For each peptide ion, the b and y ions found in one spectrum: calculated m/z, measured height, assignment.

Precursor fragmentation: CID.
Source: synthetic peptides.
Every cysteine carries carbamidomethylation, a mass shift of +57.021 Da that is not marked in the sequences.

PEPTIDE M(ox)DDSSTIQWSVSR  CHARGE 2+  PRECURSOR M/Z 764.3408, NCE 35
262.15=1981 <y2>
263.07=819 <b2>
361.22=1716 <y3>
378.10=1887 <b3>
438.24=191 <y7++>
448.25=9794 <y4>
465.13=2324 <b4>
532.28=43 <y9++>
552.16=649 <b5>
575.80=97 <y10++>
633.31=167 <y11++>
634.33=9999 <y5>
653.21=1222 <b6>
690.82=265 <y12++>
875.47=3840 <y7>
894.35=3278 <b8>
976.52=3437 <y8>
1063.55=4150 <y9>
1080.43=4355 <b9>
1150.59=3217 <y10>
1167.46=1409 <b10>
1265.61=1592 <y11>
1266.53=1661 <b11>
1353.56=862 <b12>
1380.64=710 <y12>

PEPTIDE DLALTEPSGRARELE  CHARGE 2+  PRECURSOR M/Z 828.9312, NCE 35
261.14=15 <y2>
300.16=309 <b3>
390.19=16 <y3>
413.24=107 <b4>
459.24=30 <y8++>
507.77=2484 <y9++>
514.29=91 <b5>
520.77=4 <b10++>
546.29=119 <y4>
556.29=35 <b11++>
572.29=116 <y10++>
617.33=378 <y5>
622.82=227 <y11++>
634.34=541 <b12++>
643.33=203 <b6>
679.36=300 <y12++>
698.86=1515 <b13++>
714.88=480 <y13++>
740.38=48 <b7>
755.40=1029 <b14++>
771.42=9999 <y14++>
773.43=141 <y6>
830.45=6 <y7>
884.44=12 <b9>
917.48=43 <y8>
1014.53=605 <y9>
1040.54=198 <b10>
1111.57=71 <b11>
1143.58=94 <y10>
1244.62=148 <y11>
1267.68=13 <b12>
1357.71=36 <y12>
1428.74=12 <y13>
1509.80=2 <b14>

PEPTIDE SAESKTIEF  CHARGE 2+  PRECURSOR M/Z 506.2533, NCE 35
159.08=1302 <b2>
166.09=4018 <y1>
252.13=49 <b5++>
288.12=1091 <b3>
295.13=1351 <y2>
302.65=74 <b6++>
319.18=48 <y5++>
359.19=417 <b7++>
375.15=879 <b4>
408.21=435 <y3>
423.71=2956 <b8++>
427.22=2512 <y7++>
462.74=578 <y8++>
604.29=352 <b6>
637.36=1017 <y5>
717.38=3466 <b7>
724.39=4001 <y6>
846.42=9999 <b8>
853.43=5888 <y7>
924.47=8 <y8>

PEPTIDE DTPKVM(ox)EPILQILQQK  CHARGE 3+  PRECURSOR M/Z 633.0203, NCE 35
202.12=5 <y3++>
217.08=457 <b2>
275.17=572 <y2>
314.13=8 <b3>
379.23=335 <y6++>
403.23=3366 <y3>
409.19=66 <b7++>
435.77=1853 <y7++>
442.23=39 <b4>
457.72=352 <b8++>
492.32=100 <y8++>
514.26=1926 <b9++>
516.31=3620 <y4>
540.84=1263 <y9++>
541.30=1263 <b5>
570.80=4404 <b10++>
605.36=233 <y10++>
629.40=12 <y5>
688.33=281 <b6>
691.37=7524 <b12++>
728.42=64 <y12++>
747.92=9999 <b13++>
757.46=2739 <y6>
792.46=9 <y13++>
811.94=2629 <b14++>
817.38=719 <b7>
840.99=3811 <y14++>
870.54=1965 <y7>
875.97=2556 <b15++>
914.43=74 <b8>
983.62=59 <y8>
1027.51=1710 <b9>
1080.68=82 <y9>
1140.60=415 <b10>
1209.72=28 <y10>
1268.66=70 <b11>
1381.74=49 <b12>

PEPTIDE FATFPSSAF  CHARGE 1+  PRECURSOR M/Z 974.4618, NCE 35
320.16=69 <b3>
324.16=111 <y3>
411.19=62 <y4>
467.23=135 <b4>
508.24=9999 <y5>
564.28=127 <b5>
651.31=266 <b6>
655.31=2196 <y6>
738.35=939 <b7>
756.36=1050 <y7>
809.38=2500 <b8>
827.39=96 <y8>

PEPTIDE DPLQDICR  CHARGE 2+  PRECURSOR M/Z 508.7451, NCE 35
175.12=604 <y1>
213.09=984 <b2>
326.17=4089 <b3>
335.15=2153 <y2>
346.16=147 <y5++>
402.71=3662 <y6++>
448.23=2318 <y3>
451.23=2895 <y7++>
454.23=4113 <b4>
563.26=9667 <y4>
569.26=1517 <b5>
682.34=1149 <b6>
691.32=9999 <y5>
804.40=2578 <y6>
842.37=671 <b7>
901.46=21 <y7>

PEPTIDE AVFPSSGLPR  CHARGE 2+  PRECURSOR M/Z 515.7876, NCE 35
171.11=337 <b2>
175.12=64 <y1>
272.17=467 <y2>
308.67=9 <y6++>
318.18=1473 <b3>
357.20=2121 <y7++>
385.26=99 <y3>
415.23=96 <b4>
430.73=9999 <y8++>
442.28=784 <y4>
480.27=42 <y9++>
502.27=77 <b5>
529.31=192 <y5>
589.30=187 <b6>
616.34=258 <y6>
646.32=49 <b7>
713.39=5615 <y7>
759.40=452 <b8>
856.46=19 <b9>
860.46=1185 <y8>
959.53=3 <y9>

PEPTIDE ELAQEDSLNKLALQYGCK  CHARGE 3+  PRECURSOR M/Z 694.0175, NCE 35
243.13=375 <b2>
307.14=484 <y2>
314.17=235 <b3>
328.15=319 <y5++>
364.16=1891 <y3>
384.69=1842 <y6++>
420.21=828 <y7++>
476.75=123 <y8++>
527.23=5078 <y4>
540.80=579 <y9++>
564.78=1045 <b10++>
571.27=284 <b5>
597.82=765 <y10++>
621.32=1560 <b11++>
654.36=1083 <y11++>
655.29=5663 <y5>
656.84=3964 <b12++>
713.38=1166 <b13++>
755.39=5317 <y13++>
768.37=9999 <y6>
773.33=515 <b7>
777.41=1871 <b14++>
819.91=7558 <y14++>
839.41=7167 <y7>
858.94=767 <b15++>
883.94=3962 <y15++>
886.42=478 <b8>
887.45=742 <b16++>
919.46=8788 <y16++>
952.49=762 <y8>
967.47=826 <b17++>
1000.46=292 <b9>
1080.59=62 <y9>
1128.55=340 <b10>
1194.63=20 <y10>
1241.64=236 <b11>
1312.67=318 <b12>
1425.76=130 <b13>

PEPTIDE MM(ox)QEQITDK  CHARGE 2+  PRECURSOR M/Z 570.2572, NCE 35
262.14=1662 <y2>
279.08=2407 <b2>
363.19=4087 <y3>
367.19=12 <y6++>
407.14=811 <b3>
431.22=212 <y7++>
476.27=1904 <y4>
504.74=4509 <y8++>
536.18=1138 <b4>
604.33=1795 <y5>
664.24=884 <b5>
733.37=3044 <y6>
777.33=2147 <b6>
861.43=9999 <y7>
878.37=841 <b7>
993.40=701 <b8>
1008.47=981 <y8>

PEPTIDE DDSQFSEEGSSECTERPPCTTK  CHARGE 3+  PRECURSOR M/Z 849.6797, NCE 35
248.16=5 <y2>
318.09=154 <b3>
349.21=17 <y3>
352.18=23 <y6++>
430.23=160 <y7++>
446.15=311 <b4>
494.75=89 <y8++>
509.24=7 <y4>
545.27=139 <y9++>
593.22=1313 <b5>
606.29=7 <y5>
625.29=407 <y10++>
680.25=288 <b6>
689.81=343 <y11++>
703.34=412 <y6>
733.32=888 <y12++>
776.84=866 <y13++>
805.35=3942 <y14++>
809.29=342 <b7>
859.45=30 <y7>
869.87=3122 <y15++>
922.85=223 <b16++>
934.39=2751 <y16++>
938.34=484 <b8>
971.37=16 <b17++>
988.49=7 <y8>
995.36=177 <b9>
1019.90=7 <b18++>
1051.44=9999 <y18++>
1082.39=154 <b10>
1089.54=14 <y9>
1115.47=936 <y19++>
1150.44=145 <b20++>
1169.42=39 <b11>
1200.96=40 <b21++>
1216.50=11 <y21++>
1249.57=11 <y10>
1298.47=40 <b12>
1378.61=2 <y11>
1458.50=24 <b13>
1552.67=4 <y13>
1559.54=7 <b14>
1844.69=12 <b16>

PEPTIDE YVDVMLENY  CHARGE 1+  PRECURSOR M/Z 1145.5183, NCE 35
378.17=640 <b3>
425.17=293 <y3>
477.23=725 <b4>
538.25=828 <y4>
608.27=2409 <b5>
669.29=2163 <y5>
721.36=4743 <b6>
768.36=666 <y6>
850.40=9999 <b7>
883.39=562 <y7>
964.44=7079 <b8>
982.46=263 <y8>